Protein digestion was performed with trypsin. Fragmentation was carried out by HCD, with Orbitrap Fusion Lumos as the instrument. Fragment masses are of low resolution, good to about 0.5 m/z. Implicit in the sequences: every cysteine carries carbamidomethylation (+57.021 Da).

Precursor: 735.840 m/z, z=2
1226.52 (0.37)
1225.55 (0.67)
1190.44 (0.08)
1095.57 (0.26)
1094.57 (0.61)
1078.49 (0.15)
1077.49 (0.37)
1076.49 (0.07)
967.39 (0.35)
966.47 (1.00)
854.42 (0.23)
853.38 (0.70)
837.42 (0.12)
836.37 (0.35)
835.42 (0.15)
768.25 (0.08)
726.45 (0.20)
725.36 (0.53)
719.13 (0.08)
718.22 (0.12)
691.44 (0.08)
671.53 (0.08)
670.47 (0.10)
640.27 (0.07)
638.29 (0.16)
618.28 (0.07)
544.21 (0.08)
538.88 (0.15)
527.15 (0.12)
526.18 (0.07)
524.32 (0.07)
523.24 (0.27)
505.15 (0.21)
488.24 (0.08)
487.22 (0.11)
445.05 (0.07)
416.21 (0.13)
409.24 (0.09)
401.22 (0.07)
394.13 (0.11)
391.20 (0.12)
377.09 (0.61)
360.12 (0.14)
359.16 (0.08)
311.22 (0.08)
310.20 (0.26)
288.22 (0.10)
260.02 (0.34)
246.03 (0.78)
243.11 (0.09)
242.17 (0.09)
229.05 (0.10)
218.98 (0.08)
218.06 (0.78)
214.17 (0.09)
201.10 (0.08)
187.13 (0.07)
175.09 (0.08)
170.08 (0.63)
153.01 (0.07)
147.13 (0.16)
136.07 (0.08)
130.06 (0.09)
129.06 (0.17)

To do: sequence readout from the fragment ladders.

The 2+ precursor ion, m/z 735.840, has neutral mass 1469.665 Da.

y-ion series, C-terminus onward, starting at 19.018 (water plus a proton):
y1 147.13: +128.11 = K/Q
y2 310.20: +163.07 = Y
y3 409.24: +99.04 = V
y4 523.24: +114.00 = N
y5 638.29: +115.05 = D
y6 725.36: +87.07 = S
y7 853.38: +128.02 = K/Q
y8 966.47: +113.09 = L/I
y9 1094.57: +128.10 = K/Q
y10 1225.55: +130.98 = M
Remaining mass between the last y ion and MH+: 245.12 = a gap that may be M + N (this step gives no order)

b series (read from the N-terminus; start 1.007, a proton):
b2 246.03: +245.02 = a gap that may be M + N (this step gives no order)
b3 377.09: +131.06 = M
b4 505.15: +128.06 = K/Q
b5 618.28: +113.13 = L/I

The steps fix (245.02 Da)M(K/Q)L(K/Q)SDNVY(K/Q), where a mass stands for residues that they leave open. I and L are not distinguished.

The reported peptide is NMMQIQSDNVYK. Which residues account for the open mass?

245.02 = NM (calculated 245.083)
The whole peptide comes to 1469.664 Da, against 1469.665 measured.

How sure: secure, 99%
Peak labels:
y1 147.13
y2 310.20
y3 409.24
y4 523.24
y5 638.29
y6 725.36
y7 853.38
y8 966.47
y9 1094.57
y10 1225.55
b2 246.03
b3 377.09
b4 505.15
b5 618.28
y1-H2O 129.06
y3-H2O 391.20
y7-H2O 835.42
y7-NH3 836.37
y9-H2O 1076.49
y9-NH3 1077.49
y9-H2O++ 538.88
b2-NH3 229.05
b3-H2O 359.16
b3-NH3 360.12
b4-H2O 487.22
a2 218.06
Imm-Y 136.07
y4 M+1 524.32
y6 M+1 726.45
y7-NH3 M+1 837.42
y7 M+1 854.42
y8 M+1 967.39
y9-NH3 M+1 1078.49
y9 M+1 1095.57
y10 M+1 1226.52